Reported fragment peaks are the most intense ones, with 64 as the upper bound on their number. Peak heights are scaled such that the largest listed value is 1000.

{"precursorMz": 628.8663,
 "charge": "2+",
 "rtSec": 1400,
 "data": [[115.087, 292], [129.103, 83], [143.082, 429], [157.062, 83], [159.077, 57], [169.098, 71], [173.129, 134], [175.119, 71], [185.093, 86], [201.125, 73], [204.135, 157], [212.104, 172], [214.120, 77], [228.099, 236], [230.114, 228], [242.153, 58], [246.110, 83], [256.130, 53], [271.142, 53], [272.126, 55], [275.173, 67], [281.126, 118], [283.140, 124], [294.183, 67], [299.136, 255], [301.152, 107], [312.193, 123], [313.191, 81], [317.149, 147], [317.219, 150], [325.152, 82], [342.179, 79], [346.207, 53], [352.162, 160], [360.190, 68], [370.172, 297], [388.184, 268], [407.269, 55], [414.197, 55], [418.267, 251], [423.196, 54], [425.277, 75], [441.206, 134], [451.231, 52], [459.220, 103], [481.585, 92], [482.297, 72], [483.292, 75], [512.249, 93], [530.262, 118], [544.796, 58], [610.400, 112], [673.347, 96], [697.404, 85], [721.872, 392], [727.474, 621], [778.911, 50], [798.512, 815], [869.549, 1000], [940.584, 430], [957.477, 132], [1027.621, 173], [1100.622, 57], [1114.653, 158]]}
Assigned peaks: 869.55 -> y9, 798.51 -> y8, 727.47 -> y7, 940.58 -> y10, 143.08 -> b2, 370.17 -> b5-H2O, 115.09 -> a2, 388.18 -> b5, 299.14 -> b4-H2O, 418.27 -> y4, 228.10 -> internal ASS-H2O, 230.11 -> b3, 1027.62 -> y11, 212.10 -> b3-H2O, 1114.65 -> y12, 204.14 -> y2, 317.22 -> y3, 317.15 -> b4, 441.21 -> b6-H2O, 312.19 -> internal PLT, 530.26 -> b7, 610.40 -> y6-H2O, 301.15 -> internal SAAA, 459.22 -> b6, 512.25 -> b7-H2O, 246.11 -> internal ASS, 129.10 -> y1-H2O, 313.19 -> internal AAAV, 214.12 -> internal AAA, 425.28 -> internal PLTL, 482.30 -> internal PLTLG, 360.19 -> a5, 294.18 -> internal PLT-H2O, 242.15 -> internal AAV, 159.08 -> internal AS
Top candidate: AASSAAAVPLTLGK (99%)
Molecular formula: C55H97N15O18; Calculated monoisotopic mass: 1255.7136 Da; Intensity explained: 74%; Backbone bonds with an ion: 9 of 13; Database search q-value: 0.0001; Observed mass: 1255.718 Da; Order taken from the database: V8-L10, G13-K14

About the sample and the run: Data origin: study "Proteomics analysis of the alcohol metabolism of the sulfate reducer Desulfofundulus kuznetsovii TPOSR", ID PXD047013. Species: Desulfofundulus sp. TPOSR. enzyme=trypsin. These are HCD spectra acquired on Orbitrap Exploris 480.